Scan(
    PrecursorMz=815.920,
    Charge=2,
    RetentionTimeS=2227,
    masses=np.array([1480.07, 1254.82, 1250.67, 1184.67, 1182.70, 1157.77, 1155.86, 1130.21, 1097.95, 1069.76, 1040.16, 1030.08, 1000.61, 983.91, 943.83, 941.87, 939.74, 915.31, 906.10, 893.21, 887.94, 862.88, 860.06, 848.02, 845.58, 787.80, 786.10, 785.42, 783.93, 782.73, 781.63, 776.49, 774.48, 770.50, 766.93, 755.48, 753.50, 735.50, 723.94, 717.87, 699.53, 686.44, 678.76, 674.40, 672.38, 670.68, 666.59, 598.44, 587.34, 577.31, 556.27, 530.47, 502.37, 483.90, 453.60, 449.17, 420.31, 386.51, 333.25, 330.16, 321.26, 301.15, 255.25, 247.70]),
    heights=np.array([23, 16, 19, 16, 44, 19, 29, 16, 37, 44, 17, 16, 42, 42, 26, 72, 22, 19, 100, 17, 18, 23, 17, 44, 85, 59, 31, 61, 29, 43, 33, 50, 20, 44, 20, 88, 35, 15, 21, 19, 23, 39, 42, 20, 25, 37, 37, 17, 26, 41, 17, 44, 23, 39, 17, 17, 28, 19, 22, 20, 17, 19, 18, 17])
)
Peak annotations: b4 = 449.17, b12²⁺ = 674.40, y6 = 774.48, y7 = 845.58, y9 = 1069.76, y10 = 1182.70, b11 = 1184.67
First choice: TLYALSHAVNNYHK (confidence 50%); or other (confidence 50%)

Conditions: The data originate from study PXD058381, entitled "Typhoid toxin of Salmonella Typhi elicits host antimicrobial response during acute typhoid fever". Derived from Homo sapiens. Digestion enzyme: trypsin. Peptides were fragmented with CID and the spectra were recorded on LTQ Orbitrap Elite. MS2 resolution: low (0.5 m/z tolerance).